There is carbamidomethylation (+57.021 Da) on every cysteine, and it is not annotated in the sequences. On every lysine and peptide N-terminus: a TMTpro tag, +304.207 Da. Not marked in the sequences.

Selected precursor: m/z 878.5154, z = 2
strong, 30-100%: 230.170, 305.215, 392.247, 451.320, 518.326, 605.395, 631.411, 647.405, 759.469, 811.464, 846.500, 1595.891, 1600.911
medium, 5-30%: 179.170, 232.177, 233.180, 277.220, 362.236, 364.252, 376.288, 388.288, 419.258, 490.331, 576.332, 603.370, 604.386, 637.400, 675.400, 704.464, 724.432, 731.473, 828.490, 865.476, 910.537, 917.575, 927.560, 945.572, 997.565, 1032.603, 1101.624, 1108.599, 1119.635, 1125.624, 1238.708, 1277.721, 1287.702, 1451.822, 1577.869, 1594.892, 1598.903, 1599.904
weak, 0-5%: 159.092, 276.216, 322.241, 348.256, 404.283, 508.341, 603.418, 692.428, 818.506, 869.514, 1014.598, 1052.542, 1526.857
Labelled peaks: 451.320 = y1 +K, 637.400 = y2 +W, 724.432 = y3 +S, 811.464 = y4 +S, 910.537 = y5 +V, 997.565 = y6 +S, 1125.624 = y7 +Q, 1238.708 = y8 +I, 362.236 = b1 +G, 419.258 = b2 +G, 518.326 = b3 +V, 631.411 = b4 +I, 759.469 = b5 +Q, 846.500 = b6 +S, 945.572 = b7 +V, 1032.603 = b8 +S, 1119.635 = b9 +S, 1108.599 = y7-NH3, 828.490 = b6-H2O, 927.560 = b7-H2O, 1014.598 = b8-H2O, 1101.624 = b9-H2O, 1287.702 = b10-H2O, 490.331 = a3, 603.418 = a4, 731.473 = a5, 818.506 = a6, 917.575 = a7, 869.514 = precursor-H2O^2, 159.092 = immonium W, 305.215 = tag ion
Match: GGVIQSVSSWK
Match confidence: near certain, 99%
Mods: only the fixed ones
Theoretical neutral mass: 1755.0176 Da
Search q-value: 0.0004
From protein: Protein ARK2N (ARK2N, Q96B23)
Measured neutral mass: 1755.016 Da

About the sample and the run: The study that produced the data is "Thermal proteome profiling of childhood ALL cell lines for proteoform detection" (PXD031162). This sample is of Homo sapiens origin. Recorded for this sample: material: cells; health: childhood B cell precursor acute lymphoblastic leukemia; extract: soluble protein after heat treatment; fraction: 56. For digestion, trypsin was used. Precursors were fragmented using HCD; instrument: Q Exactive HF.